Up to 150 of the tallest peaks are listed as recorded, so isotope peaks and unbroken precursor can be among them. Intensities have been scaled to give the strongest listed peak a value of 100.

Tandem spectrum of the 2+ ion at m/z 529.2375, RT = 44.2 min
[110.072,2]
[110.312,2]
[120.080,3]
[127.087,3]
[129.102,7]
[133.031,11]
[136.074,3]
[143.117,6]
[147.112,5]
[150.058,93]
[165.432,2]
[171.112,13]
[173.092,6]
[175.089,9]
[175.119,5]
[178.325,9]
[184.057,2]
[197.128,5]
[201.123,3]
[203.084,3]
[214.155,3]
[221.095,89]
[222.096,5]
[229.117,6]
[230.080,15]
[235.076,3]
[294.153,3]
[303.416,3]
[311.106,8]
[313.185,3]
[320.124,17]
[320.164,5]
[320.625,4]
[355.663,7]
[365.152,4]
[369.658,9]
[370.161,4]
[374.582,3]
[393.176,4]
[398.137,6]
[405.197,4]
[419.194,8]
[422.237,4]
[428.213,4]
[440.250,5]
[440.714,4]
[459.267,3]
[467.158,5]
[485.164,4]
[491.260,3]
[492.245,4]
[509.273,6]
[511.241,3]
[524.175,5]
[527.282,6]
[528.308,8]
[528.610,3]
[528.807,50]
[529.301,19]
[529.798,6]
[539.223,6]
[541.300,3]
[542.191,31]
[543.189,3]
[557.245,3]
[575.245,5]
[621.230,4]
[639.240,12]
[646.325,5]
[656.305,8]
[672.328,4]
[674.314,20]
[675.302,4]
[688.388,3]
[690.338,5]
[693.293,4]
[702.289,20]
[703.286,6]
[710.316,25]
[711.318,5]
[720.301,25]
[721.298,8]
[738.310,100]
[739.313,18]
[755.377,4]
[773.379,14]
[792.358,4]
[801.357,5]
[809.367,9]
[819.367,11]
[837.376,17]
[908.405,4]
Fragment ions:
ion	m/z
b7	738.310
y1	150.058
y2	221.095
b5	542.191
b7-H2O	720.301
a7	710.316
b7-CH4SO	674.314
b7 isotope	739.313
b8	837.376
b8-CH4SO	773.379
int. VA	171.112
b6	639.240
b8-H2O	819.367
b7-H2O isotope	721.298
b2	311.106
int. VA-CO	143.117
b3	398.137
b5-H2O	524.175
y3	320.164
a7 isotope	711.318
int. PV	197.128
b4-H2O	467.158
y2 isotope	222.096
b6-CH4SO	575.245
b9	908.405
b4	485.164
b6-H2O	621.230
Y immonium	136.074
y2-H2O	203.084
b5 isotope	543.189
int. M[Oxidation]S	235.076
Putative peptide: YM[Oxidation]SSGPVVAM, 98%
Calculated mass: 1056.4620 Da
Explained intensity: 59%
Backbone bonds with an ion: 8 of 9
Organism: Homo sapiens
Neutral mass: 1056.460 Da
Peptide ends: one end was not made by the enzyme

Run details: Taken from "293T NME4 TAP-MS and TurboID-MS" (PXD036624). This sample is of Homo sapiens origin. Sample conditions: strain: HEK293T; material: cells; treatment: bait: NME4. Digest: trypsin. Measured on Q Exactive HF (HCD).